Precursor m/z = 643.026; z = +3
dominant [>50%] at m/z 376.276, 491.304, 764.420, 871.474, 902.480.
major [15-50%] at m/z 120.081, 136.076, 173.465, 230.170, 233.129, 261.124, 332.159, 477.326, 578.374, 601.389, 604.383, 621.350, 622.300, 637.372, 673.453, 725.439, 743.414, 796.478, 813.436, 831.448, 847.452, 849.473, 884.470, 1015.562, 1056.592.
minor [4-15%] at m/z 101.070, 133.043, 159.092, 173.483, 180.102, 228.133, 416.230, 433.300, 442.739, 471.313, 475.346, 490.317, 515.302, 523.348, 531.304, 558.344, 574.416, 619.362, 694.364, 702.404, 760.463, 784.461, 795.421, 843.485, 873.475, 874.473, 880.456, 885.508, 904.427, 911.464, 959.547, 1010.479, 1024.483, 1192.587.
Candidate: [TMT6plex]-ADVEVQPYAFTTK[TMT6plex] [very high, 99%]
Formula: C83[13C]8H141N17[15N]2O26 | Theoretical neutral mass: 1926.0504 Da | Intensity explained: 39% | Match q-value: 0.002 | Taxon: Chlamydomonas reinhardtii | Precursor neutral mass: 1926.056 Da | Order not fixed by the main ion series: A1-D2, E4-V5
Peak assignments:
376.276 y1+
871.474 b6+
743.414 b5+
725.439 y4+
578.374 y3+
796.478 y5+
477.326 y2+
1056.592 y7+
230.170 cleaved tag
120.081 immonium F
136.076 immonium Y
332.159 internal PYA
515.302 b3+
416.230 b2+
959.547 y6+
101.070 immonium Q

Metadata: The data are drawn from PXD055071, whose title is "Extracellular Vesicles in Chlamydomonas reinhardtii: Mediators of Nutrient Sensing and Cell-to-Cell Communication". Species: Chlamydomonas reinhardtii. Experimental condition: material: extracellular vesicles from culture medium. The peptides come from proteins digested with trypsin. Which instrument and fragmentation? Orbitrap Fusion and HCD.